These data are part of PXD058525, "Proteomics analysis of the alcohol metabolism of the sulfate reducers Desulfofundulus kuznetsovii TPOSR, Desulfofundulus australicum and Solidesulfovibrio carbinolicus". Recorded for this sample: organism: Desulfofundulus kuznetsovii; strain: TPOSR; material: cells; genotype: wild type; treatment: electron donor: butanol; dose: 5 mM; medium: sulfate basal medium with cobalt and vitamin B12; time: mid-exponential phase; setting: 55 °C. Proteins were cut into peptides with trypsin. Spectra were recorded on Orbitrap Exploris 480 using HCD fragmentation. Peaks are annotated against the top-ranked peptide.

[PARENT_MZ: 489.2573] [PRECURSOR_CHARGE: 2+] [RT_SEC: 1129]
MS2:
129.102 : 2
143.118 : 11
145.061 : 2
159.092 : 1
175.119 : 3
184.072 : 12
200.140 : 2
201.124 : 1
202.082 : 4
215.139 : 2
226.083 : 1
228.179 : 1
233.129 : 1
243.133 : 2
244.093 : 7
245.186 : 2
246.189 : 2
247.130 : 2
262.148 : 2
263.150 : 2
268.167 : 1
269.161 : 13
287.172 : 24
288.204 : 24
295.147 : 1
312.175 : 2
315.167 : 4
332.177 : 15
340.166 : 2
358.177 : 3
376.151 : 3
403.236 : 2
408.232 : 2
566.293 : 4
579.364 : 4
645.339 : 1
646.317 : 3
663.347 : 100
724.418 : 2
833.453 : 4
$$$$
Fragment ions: 145.061 = b(2) | 175.119 = y(1) | 184.072 = b(3)-18 | 202.082 = b(3) | 268.167 = internal GIP | 287.172 = a(4) | 288.204 = y(2) | 315.167 = b(4) | 332.177 = y(5)^2 | 376.151 = internal PYD | 566.293 = y(4) | 645.339 = y(5)-18 | 646.317 = y(5)-17 | 663.347 = y(5) | 833.453 = y(7)
Assignment: GSGIPYDLR - 99%
Calculated mass: 976.4978 Da | Error: +2.3 ppm | Cleavages seen: 6 of 8 | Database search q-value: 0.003 | Observed mass: 976.500 Da | Residues whose order the peaks leave open: G1-S2, Y6-D7